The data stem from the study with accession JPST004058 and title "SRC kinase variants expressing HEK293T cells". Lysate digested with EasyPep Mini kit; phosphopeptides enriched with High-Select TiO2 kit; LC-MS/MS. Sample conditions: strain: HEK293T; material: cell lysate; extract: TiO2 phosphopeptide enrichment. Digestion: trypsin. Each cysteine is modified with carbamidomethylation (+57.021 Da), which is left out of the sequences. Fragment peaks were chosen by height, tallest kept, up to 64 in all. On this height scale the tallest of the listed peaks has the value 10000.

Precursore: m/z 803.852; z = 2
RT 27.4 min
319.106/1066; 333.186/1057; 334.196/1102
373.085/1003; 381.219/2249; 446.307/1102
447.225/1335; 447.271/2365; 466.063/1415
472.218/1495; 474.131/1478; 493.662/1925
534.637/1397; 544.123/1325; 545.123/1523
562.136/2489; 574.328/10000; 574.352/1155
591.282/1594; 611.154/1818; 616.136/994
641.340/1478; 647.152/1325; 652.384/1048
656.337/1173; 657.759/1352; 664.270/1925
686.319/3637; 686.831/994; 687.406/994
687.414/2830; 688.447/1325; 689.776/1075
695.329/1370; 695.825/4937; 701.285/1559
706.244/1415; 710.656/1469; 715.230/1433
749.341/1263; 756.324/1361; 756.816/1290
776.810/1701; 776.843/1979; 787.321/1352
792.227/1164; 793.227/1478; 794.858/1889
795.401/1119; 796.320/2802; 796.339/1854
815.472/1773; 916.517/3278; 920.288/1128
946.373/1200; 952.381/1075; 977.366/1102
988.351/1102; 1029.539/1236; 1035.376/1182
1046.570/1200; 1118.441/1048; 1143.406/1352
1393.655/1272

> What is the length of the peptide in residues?
13 residues in total.

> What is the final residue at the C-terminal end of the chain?
Arginine, written R.

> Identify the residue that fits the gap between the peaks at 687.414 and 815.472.
The residue mass of glutamine (Q) is 128.059, which matches the gap of 128.058.

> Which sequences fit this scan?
{"GCTY[+79.9663]ETQLQLSAR": 0.99}

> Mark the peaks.
319.106: b3; 333.186: y3; 544.123: b4-18; 562.136: b4; 574.328: y5; 686.319: y11-18(2+); 687.414: y6; 695.329: y11(2+); 792.227: b6; 815.472: y7; 916.517: y8; 920.288: b7; 1143.406: b9-18

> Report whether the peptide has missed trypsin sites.
None present.